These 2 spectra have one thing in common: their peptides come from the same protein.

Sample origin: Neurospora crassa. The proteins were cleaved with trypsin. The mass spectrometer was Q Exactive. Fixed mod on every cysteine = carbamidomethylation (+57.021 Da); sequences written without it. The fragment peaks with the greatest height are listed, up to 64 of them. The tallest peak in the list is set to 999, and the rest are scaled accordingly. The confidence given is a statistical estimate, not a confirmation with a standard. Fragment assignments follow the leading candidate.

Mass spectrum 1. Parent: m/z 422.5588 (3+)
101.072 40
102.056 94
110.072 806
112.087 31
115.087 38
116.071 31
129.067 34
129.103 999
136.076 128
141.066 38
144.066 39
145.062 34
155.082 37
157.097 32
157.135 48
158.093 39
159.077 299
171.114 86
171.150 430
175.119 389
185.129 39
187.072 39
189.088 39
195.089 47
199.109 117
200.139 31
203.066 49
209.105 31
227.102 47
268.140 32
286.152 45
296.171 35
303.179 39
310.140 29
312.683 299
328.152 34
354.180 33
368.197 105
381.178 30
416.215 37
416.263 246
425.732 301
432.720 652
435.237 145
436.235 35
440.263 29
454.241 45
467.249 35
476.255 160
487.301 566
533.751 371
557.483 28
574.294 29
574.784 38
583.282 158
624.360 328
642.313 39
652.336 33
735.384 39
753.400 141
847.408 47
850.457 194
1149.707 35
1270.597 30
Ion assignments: 110.072 (imm. H); 487.301 (y4); 175.119 (y1); 624.360 (y5); 425.732 (y7 2+); 159.077 (a2); 312.683 (y5 2+); 416.263 (y3); 850.457 (y7); 476.255 (y8 2+); 753.400 (y6); 199.109 (internal-TP); 368.197 (y6-H2O 2+); 102.056 (imm. E); 171.114 (internal-TP-CO); 157.135 (internal-AL-CO); 227.102 (internal-PE); 286.152 (y2-NH3); 101.072 (imm. Q); 158.093 (y1-NH3); 185.129 (internal-AL); 187.072 (b2); 303.179 (y2); 642.313 (b6); 416.215 (b4); 467.249 (y8-H2O 2+); 328.152 (internal-TPE); 112.087 (imm. R-NH3); 200.139 (internal-AK); 209.105 (internal-HA); 310.140 (internal-TPE-H2O)
Proposed peptides:
  DAKTPEHALQR (prob. 99%)

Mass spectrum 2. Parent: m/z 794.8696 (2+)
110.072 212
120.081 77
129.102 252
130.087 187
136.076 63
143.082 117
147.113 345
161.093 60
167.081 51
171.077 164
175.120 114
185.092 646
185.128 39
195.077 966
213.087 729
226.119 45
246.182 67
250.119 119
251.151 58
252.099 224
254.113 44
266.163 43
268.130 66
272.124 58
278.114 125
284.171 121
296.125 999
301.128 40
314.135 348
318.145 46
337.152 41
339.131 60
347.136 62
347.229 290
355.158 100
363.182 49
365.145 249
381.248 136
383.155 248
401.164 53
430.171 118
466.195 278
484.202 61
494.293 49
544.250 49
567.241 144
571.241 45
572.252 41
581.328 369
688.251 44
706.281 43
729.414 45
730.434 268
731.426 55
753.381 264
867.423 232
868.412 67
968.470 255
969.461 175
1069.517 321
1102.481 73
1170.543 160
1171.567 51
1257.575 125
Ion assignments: 213.087 (b2-H2O); 581.328 (y5); 314.135 (b3-H2O); 147.113 (y1); 1069.517 (y10); 347.229 (y3); 753.381 (y7); 968.470 (y9); 129.102 (y1-H2O); 867.423 (y8); 130.087 (y1-NH3); 120.081 (imm. F); 246.182 (y2); 401.164 (b4-H2O); 494.293 (y4)
Proposed peptides:
  (+42.01)-TSTSTTTNGDSFTVK (prob. 99%)

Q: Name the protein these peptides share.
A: Probable pyridoxal 5'-phosphate synthase subunit pdx-1 (pdx-1, Q9C1K6).

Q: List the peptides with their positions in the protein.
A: TSTSTTTNGDSFTVK (2-16), DAKTPEHALQR (251-261).

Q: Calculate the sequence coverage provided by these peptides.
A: Residue count: 26 covered of 308 total (8%).